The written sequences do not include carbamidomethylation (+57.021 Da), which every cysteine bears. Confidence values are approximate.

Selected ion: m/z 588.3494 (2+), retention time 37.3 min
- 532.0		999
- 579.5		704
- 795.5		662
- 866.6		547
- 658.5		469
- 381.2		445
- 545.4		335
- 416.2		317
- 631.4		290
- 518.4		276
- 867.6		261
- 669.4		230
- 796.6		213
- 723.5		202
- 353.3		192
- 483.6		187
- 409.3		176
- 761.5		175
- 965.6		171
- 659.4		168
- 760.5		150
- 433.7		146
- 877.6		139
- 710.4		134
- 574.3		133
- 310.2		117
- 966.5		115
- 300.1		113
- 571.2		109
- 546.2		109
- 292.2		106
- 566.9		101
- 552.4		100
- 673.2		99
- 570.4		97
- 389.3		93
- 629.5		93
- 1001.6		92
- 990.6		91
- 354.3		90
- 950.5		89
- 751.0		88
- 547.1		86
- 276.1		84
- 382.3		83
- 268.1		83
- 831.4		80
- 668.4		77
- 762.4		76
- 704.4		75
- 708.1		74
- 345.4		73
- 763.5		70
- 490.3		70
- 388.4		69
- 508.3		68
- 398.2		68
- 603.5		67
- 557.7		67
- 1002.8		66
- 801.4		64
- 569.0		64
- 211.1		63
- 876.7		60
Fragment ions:
m/z 211.1: b2
m/z 292.2: b3-H2O
m/z 310.2: b3
m/z 345.4: y3
m/z 353.3: a4
m/z 381.2: b4
m/z 382.3: b4 iso1
m/z 416.2: y4
m/z 483.6: y9^2+
m/z 490.3: a5
m/z 518.4: b5
m/z 532.0: y10^2+
m/z 545.4: y5
m/z 546.2: y5 iso1
m/z 579.5: parent-H2O^2+
m/z 603.5: a6
m/z 631.4: b6
m/z 658.5: y6
m/z 659.4: y6 iso1
m/z 760.5: b7
m/z 795.5: y7
m/z 796.6: y7 iso1
m/z 831.4: b8
m/z 866.6: y8
m/z 867.6: y8 iso1
m/z 965.6: y9
m/z 966.5: y9 iso1
m/z 1001.6: b10
Sequence: LPVAHLEAGLR
Chance of being right: 0.99
Runners-up: none close
Monoisotopic mass: 1174.6822 Da | Mass error: +1.7 ppm | Explained intensity: 67% | Protein: UDP-N-acetylglucosamine 2-epimerase (L860_08790, A0A9X5LSY9) | Position in protein: 111-121 | Observed mass: 1174.684 Da | Residues the ladder does not order: G9-L10

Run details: Taxonomy: Cutibacterium granulosum DSM 20700. Peptides were generated by digestion with trypsin. Fragmentation was carried out by CID, with Orbitrap Fusion Lumos as the instrument. Low-resolution MS/MS; allow 0.5 m/z on fragment masses.